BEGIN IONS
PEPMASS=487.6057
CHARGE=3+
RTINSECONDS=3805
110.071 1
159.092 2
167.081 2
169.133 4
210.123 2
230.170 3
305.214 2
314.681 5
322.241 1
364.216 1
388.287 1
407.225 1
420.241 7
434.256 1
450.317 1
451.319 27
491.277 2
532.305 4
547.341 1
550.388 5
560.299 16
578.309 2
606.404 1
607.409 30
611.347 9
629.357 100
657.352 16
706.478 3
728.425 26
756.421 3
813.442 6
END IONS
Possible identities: {"[TMTpro]-DAS[Phospho]PVGVK[TMTpro]": "99%"}
Modifications: a TMTpro tag on the N-terminus, phosphorylation on S3 and a TMTpro tag on K8
Elemental formula: C49[13C]14H108N11[15N]4O21P
Theoretical neutral mass: 1459.7933 Da
Error: +1.4 ppm
Share of listed intensity explained: 41%
Bonds covered: 6 of 7
Neutral mass: 1459.795 Da
Peak annotations: cleaved tag at 305.214 | b1 at 420.241 | y1 at 451.319 | b2 at 491.277 | y2 at 550.388 | b3-H3PO4 at 560.299 | y3 at 607.409 | b4-H3PO4 at 657.352 | y4 at 706.478 | b5-H3PO4 at 756.421 | b6-H3PO4 at 813.442

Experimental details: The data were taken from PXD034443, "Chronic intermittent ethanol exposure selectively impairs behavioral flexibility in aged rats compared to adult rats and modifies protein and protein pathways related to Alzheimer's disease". Sample origin: Rattus norvegicus. Conditions of this sample: material: hippocampus; time: young adult (8 weeks old at start); extract: phosphopeptide enrichment; tmt mix: ethanol gavage and water gavage rats; fraction: 10. Proteolysis was carried out with trypsin. MS instrument: Q Exactive HF.